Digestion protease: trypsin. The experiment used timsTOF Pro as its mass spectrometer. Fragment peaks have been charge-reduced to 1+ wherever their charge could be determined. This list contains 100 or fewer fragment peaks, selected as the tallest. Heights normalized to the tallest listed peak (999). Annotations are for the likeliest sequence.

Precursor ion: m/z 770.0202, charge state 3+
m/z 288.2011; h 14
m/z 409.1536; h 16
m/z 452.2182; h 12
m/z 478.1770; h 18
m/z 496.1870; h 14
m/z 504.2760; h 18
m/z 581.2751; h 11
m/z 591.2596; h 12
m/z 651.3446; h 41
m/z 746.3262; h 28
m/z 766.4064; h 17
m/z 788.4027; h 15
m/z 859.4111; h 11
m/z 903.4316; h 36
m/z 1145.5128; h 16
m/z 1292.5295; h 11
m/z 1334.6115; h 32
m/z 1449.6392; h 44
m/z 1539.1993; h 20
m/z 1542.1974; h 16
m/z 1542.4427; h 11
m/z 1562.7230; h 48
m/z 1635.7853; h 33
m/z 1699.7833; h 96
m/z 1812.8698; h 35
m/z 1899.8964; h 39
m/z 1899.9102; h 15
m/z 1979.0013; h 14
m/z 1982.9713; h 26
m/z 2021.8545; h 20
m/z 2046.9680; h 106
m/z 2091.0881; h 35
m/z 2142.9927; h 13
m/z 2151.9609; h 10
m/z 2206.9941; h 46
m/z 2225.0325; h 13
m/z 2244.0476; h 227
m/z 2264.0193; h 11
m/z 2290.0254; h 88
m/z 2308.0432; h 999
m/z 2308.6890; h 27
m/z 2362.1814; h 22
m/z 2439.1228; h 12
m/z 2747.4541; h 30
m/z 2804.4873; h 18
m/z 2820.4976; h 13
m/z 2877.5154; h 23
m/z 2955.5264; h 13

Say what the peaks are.
y2 at 288.2011 | y4 at 504.2760 | y5 at 651.3446 | y6 at 788.4027 | y7 at 903.4316 | y7++ at 452.2182 | y11 at 1334.6115 | y12 at 1449.6392 | y13 at 1562.7230 | y14 at 1699.7833 | y15 at 1812.8698 | y16 at 1899.8964 | y17 at 2046.9680 | y18 at 2206.9941 | b3 at 409.1536 | b4 at 496.1870 | b6 at 746.3262 | b7 at 859.4111 | b11 at 1292.5295 | y14-CH4SO at 1635.7853 | y17-CH4SO at 1982.9713 | y18-CH4SO at 2142.9927 | b4-H2O at 478.1770 | b5-H2O at 591.2596 | parent at 2308.0432

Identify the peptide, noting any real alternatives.
TC(cam)FSLHLDGNM(ox)LDHFSELR
Match confidence: 99%
Close rivals: none